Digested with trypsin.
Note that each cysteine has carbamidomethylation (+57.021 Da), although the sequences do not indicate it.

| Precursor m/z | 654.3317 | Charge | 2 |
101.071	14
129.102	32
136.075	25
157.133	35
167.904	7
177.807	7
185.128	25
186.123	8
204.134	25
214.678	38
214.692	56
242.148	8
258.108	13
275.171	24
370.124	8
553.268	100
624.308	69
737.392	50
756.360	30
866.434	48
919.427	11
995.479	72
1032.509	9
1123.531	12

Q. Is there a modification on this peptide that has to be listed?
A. No.

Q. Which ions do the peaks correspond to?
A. 101.071 is Imm-Q | 136.075 is Imm-Y | 157.133 is a2 | 185.128 is b2 | 242.148 is int LQ | 258.108 is int QE | 553.268 is y4 | 624.308 is y5 | 737.392 is y6 | 866.434 is y7 | 995.479 is y8 | 1123.531 is y9

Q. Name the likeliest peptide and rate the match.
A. ALQEELASQYR
Estimated probability: 0.99

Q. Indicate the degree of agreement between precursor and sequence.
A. Error -2.2 ppm vs. calculated m/z 654.3331.

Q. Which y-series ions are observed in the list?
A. y4, y5, y6, y7, y8 and y9.

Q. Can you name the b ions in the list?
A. b2.